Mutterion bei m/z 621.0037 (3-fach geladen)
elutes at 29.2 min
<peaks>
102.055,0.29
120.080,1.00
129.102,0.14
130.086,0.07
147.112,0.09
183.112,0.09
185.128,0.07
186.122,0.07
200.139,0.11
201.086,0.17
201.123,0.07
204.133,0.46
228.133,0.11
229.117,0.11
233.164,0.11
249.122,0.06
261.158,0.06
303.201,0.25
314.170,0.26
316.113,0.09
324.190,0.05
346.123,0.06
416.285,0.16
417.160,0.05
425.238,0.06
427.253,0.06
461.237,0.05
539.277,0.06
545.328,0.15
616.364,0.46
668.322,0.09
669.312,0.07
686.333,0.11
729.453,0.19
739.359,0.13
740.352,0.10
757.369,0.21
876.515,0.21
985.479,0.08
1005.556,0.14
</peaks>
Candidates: {"QVLTDEAVEFLAELVGK": 0.99}
Modified residues: none
Precursor error: +0.7 ppm
Backbone bonds with an ion: 12 of 16
Neutral mass: 1859.989 Da
Order not shown by the fragments: Q1-V2, L3-E6
Annotated peaks:
| m/z | ion |
|---|---|
| 102.06 | imm(E) |
| 120.08 | imm(F) |
| 129.10 | y1-18 |
| 130.09 | y1-17 |
| 147.11 | y1 |
| 185.13 | LA internal |
| 186.12 | y2-18 |
| 200.14 | a2 |
| 201.09 | EA internal |
| 201.12 | VE-28 internal |
| 204.13 | y2 |
| 228.13 | b2 |
| 229.12 | VE internal |
| 233.16 | FL-28 internal |
| 261.16 | FL internal |
| 303.20 | y3 |
| 314.17 | LAE internal |
| 316.11 | DEA internal |
| 324.19 | b3-17 |
| 346.12 | TDE internal |
| 416.29 | y4 |
| 417.16 | TDEA internal |
| 425.24 | b4-17 |
| 427.25 | LAEL internal |
| 461.24 | EFLA internal |
| 539.28 | b5-18 |
| 545.33 | y5 |
| 616.36 | y6 |
| 668.32 | b6-18 |
| 669.31 | b6-17 |
| 686.33 | b6 |
| 729.45 | y7 |
| 739.36 | b7-18 |
| 757.37 | b7 |
| 876.52 | y8 |
| 985.48 | b9 |
| 1005.56 | y9 |

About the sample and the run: For digestion, trypsin was used. The peptide ions were fragmented by HCD; the mass spectrometer was Q Exactive HF.